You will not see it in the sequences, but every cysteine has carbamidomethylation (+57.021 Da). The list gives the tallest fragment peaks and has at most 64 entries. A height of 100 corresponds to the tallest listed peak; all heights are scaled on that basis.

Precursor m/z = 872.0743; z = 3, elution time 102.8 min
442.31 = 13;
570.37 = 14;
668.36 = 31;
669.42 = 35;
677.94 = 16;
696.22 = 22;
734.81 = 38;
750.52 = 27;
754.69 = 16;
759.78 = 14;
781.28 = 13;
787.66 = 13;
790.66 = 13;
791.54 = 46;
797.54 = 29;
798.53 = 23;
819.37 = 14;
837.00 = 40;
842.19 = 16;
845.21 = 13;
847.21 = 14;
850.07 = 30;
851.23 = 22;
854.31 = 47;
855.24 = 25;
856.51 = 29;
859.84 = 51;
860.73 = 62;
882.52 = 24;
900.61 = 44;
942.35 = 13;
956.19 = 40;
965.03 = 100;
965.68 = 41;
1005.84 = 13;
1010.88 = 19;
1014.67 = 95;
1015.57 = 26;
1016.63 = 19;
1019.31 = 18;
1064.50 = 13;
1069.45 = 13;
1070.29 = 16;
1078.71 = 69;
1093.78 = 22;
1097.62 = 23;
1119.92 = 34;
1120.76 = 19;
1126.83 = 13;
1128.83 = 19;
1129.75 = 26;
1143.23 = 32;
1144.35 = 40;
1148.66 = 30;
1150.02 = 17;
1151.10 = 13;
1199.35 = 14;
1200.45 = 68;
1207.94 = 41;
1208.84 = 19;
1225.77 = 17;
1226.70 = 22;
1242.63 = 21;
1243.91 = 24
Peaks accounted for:
965.03  y15^2
1014.67  y16^2
1078.71  y17^2
1200.45  y19^2
791.54  y12^2
900.61  y14^2
734.81  y11^2
1143.23  y18^2
750.52  b13-18^2
882.52  y6
1243.91  y20^2
1097.62  y8
696.22  y5
1226.70  y9
1225.77  b20-18^2
677.94  y10^2
759.78  b13^2
Plausible peptides:
- QSNEQVEAFLNKESQWQEEYK (high)
Mods: none
Mass error: +1.0 ppm
Intensity explained: 38%
Backbone bonds with an ion: 14 of 20
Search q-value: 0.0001
From protein: Uncharacterized protein (NWMN_2348, A0A0H3KAA6)
Position in protein: 5-25

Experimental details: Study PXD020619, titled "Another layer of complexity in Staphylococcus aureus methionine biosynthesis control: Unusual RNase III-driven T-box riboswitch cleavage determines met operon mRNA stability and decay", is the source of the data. Derived from Staphylococcus aureus subsp. aureus str. Newman. The digest was prepared with trypsin. MS2 fragmentation method: CID. Expect fragment mass errors of up to 0.5 m/z.